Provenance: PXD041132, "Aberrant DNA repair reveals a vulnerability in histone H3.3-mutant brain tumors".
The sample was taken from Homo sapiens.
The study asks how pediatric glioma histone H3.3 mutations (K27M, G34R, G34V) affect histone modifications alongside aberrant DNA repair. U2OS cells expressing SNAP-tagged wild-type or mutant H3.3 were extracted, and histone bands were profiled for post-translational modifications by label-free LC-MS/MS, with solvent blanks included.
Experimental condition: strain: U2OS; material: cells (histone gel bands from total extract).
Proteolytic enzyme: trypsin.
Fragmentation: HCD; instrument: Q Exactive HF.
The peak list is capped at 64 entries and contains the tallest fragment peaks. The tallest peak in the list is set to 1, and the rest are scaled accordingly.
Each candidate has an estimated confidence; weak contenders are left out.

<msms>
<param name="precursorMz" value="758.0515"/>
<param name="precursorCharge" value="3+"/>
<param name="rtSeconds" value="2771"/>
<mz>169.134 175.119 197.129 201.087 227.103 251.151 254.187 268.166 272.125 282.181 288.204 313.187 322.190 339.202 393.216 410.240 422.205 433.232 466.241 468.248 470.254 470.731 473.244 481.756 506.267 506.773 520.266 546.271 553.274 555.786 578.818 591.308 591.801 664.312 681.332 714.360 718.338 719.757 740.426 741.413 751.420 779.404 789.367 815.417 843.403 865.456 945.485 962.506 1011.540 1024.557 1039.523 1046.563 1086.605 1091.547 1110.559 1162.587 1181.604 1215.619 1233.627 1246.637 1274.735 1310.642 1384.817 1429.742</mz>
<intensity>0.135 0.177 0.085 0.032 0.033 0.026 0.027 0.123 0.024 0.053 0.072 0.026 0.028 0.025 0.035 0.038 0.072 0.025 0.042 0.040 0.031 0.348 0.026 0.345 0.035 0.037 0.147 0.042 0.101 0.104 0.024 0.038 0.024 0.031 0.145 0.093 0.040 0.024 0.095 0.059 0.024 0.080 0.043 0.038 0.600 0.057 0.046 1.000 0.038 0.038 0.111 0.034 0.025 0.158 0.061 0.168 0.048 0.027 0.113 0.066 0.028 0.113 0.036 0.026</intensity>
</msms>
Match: M(+15.99)LREPAEPVAAEPK(+56.03)QSGSFR
P(correct): 90%
Mods: oxidation on M1 and propionylation on K14
Molecular formula: C98H158N28O32S
Matched intensity: 85%
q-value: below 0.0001
Protein match: PDZ and LIM domain protein 4 (PDLIM4, P50479)
Protein positions: 193-212
Protein's organism: Homo sapiens
Precursor neutral mass: 2271.133 Da
Marked peaks: 175.119 [y1] | 197.129 [b2-CH4SO] | 201.087 [int. AE] | 227.103 [int. EP] | 254.187 [int. PK(+56.03)-CO] | 268.166 [int. PVA] | 272.125 [int. AAE] | 282.181 [int. PK(+56.03)] | 313.187 [int. K(+56.03)Q] | 322.190 [y2] | 339.202 [int. PVAA] | 410.240 [int. PK(+56.03)Q] | 422.205 [b7++] | 433.232 [y7++] | 466.241 [y4] | 468.248 [int. PVAAE] | 470.731 [b8++] | 473.244 [y8-NH3++] | 481.756 [y8++] | 520.266 [b9++] | 546.271 [b4] | 553.274 [y5] | 555.786 [b10++] | 591.308 [b11++] | 664.312 [y6-NH3] | 681.332 [y6] | 714.360 [b6] | 779.404 [b7-CH4SO] | 815.417 [y15++] | 843.403 [b7] | 865.456 [y7] | 945.485 [y8-NH3] | 962.506 [y8] | 1039.523 [b9] | 1046.563 [b10-CH4SO] | 1091.547 [y9] | 1110.559 [b10] | 1162.587 [y10] | 1181.604 [b11] | 1215.619 [y11-H2O] | 1233.627 [y11] | 1246.637 [b12-CH4SO] | 1310.642 [b12] | 1429.742 [y13]